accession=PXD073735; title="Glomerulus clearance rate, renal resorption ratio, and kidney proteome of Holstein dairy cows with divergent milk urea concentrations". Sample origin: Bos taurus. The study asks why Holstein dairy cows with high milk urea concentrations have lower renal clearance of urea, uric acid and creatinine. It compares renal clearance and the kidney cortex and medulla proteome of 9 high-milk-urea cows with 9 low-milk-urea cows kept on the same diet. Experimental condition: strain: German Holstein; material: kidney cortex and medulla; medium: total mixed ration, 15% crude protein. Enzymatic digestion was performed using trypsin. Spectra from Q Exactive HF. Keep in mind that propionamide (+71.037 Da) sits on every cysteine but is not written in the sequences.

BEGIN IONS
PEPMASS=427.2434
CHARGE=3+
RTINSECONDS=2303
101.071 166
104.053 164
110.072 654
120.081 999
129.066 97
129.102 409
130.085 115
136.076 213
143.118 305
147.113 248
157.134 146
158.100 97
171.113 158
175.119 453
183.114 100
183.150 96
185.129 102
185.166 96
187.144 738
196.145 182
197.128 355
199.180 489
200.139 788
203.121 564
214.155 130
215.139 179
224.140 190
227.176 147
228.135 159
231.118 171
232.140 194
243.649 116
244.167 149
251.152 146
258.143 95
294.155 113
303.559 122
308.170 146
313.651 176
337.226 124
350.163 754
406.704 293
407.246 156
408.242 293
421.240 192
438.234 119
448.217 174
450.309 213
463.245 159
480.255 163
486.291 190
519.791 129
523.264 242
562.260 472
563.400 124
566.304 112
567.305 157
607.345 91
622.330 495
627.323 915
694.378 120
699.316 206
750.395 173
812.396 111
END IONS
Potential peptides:
  QLILLHNSEGR (0.99)
Modifications: none
Precursor error: +3.1 ppm
Matched intensity: 31%
Cleavages seen: 8 of 10
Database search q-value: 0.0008
Taxon: Bos taurus
Precursor neutral mass: 1278.708 Da
Order not shown by the fragments: Q1-L2, S8-E9
Ion assignments: 350.163 [y6 2+], 110.072 [immonium H], 562.260 [y5], 175.119 [y1], 408.242 [b7-NH3 2+], 406.704 [y7 2+], 450.309 [b4-H2O], 699.316 [y6], 232.140 [y2], 421.240 [precursor-H2O 3+], 224.140 [b2-H2O], 448.217 [y4], 101.071 [a1], 463.245 [y8 2+], 214.155 [a2], 519.791 [y9 2+], 337.226 [b3-H2O], 563.400 [b5-H2O], 812.396 [y7]